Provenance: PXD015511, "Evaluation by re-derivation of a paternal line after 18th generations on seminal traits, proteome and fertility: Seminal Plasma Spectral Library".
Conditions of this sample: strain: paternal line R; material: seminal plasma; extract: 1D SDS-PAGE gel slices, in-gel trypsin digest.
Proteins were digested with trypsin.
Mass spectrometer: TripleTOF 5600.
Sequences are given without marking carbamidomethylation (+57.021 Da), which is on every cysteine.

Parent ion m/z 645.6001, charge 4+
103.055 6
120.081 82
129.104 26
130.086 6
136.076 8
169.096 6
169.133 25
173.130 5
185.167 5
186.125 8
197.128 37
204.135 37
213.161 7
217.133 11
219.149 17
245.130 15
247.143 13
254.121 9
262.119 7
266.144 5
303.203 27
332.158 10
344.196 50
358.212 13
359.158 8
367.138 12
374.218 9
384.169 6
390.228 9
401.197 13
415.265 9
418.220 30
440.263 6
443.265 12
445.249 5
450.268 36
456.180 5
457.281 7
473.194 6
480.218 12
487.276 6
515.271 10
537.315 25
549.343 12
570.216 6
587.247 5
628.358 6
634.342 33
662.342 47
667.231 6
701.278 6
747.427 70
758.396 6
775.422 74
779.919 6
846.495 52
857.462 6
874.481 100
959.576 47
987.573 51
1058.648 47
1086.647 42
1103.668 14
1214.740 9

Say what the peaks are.
y2 +GK = 204.135, y3 +V = 303.203, y4 +F = 450.268, y5 +V = 549.343, b2 +FN = 262.119, b3 +R = 418.220, b4 +P = 515.271, b5 +F = 662.342, b6 +L = 775.422, b8 +VI = 987.573, b9 +V = 1086.647, b10 +K = 1214.740, b13²⁺ +DDN = 779.919, y1-H2O = 129.104, y1-NH3 = 130.086, y2-H2O = 186.125, b3-NH3 = 401.197, b6-NH3 = 758.396, b7-NH3 = 857.462, a3 = 390.228, a4 = 487.276, a5 = 634.342, a6 = 747.427, a9 = 1058.648, int PV-CO = 169.133, int PV = 197.128, int LV = 213.161, int PF-CO = 217.133, int VF-CO = 219.149, int PF = 245.130, int VF = 247.143, int FPV = 344.196, int PFL = 358.212, int KDD = 359.158, int PVFV = 443.265, int PFLV = 457.281, imm F = 120.081

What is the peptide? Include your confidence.
FNRPFLVIVKDDNNNFPVFVGK - 99%

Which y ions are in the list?
y2, y3, y4 and y5.

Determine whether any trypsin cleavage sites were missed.
1, located after K10.

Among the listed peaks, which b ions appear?
b2, b3, b4, b5, b6, b8, b9, b10 and b13.

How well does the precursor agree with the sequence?
Against the calculated m/z of 645.5997, the error is +0.6 ppm.